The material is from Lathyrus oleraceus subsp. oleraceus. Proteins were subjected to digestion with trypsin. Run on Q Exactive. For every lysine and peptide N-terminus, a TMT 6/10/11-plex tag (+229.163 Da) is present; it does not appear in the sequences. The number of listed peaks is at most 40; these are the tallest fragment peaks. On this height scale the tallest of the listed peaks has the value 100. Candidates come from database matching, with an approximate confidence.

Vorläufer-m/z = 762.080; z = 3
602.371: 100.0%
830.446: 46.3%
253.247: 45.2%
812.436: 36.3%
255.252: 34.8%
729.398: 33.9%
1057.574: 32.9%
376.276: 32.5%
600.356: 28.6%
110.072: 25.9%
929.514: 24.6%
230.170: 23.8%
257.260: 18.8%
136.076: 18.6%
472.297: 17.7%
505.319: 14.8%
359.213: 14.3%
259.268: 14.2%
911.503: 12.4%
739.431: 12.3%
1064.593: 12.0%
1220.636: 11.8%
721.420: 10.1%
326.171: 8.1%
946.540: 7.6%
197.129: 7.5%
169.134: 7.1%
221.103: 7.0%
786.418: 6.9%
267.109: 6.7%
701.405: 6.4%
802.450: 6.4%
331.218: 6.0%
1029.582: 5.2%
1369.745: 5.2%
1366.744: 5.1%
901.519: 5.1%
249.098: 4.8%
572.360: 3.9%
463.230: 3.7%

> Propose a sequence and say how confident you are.
ELQETVQYPVEHPEK, almost certain, 99%

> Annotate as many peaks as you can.
y1+ 376.276
y2+ 505.319
y3+ 602.371
y4+ 739.431
y7+ 1064.593
b1+ 359.213
b2+ 472.297
b3+ 600.356
b4+ 729.398
b5+ 830.446
b6+ 929.514
b7+ 1057.574
b8+ 1220.636
y4-H2O+ 721.420
b5-H2O+ 812.436
b6-H2O+ 911.503
a1+ 331.218
a3+ 572.360
a4+ 701.405
a5+ 802.450
a6+ 901.519
a7+ 1029.582
internal-PV-CO 169.134
internal-PV 197.129
internal-EH-H2O 249.098
internal-EH 267.109
internal-PVE 326.171
internal-PVEH 463.230
immonium H 110.072
immonium Y 136.076
tag ion 230.170

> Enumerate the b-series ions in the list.
b1, b2, b3, b4, b5, b6, b7 and b8.

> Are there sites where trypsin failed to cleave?
Zero missed sites.

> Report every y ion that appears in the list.
y1, y2, y3, y4 and y7.